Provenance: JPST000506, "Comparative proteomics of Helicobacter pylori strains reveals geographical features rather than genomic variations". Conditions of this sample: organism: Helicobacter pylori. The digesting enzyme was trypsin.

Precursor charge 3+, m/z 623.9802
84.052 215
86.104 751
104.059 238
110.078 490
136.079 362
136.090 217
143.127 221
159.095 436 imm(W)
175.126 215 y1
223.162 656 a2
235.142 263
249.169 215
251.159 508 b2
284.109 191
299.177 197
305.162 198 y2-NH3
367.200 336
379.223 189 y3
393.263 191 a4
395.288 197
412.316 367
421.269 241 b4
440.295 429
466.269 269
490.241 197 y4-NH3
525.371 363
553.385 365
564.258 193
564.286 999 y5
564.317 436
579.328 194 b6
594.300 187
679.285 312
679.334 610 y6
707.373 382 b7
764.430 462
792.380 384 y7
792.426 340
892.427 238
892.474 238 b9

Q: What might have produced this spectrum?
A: HIGISAQANWIN[Deamidated]GQGFR
Chance of being right: 99%

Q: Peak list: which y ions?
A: y1, y3, y5, y6 and y7.

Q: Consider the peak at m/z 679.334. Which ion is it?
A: Peak at m/z 679.334, assigned y6: the last 6 residues (NGQGFR), charge 1+.

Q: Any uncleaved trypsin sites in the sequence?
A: Missed cleavages: none.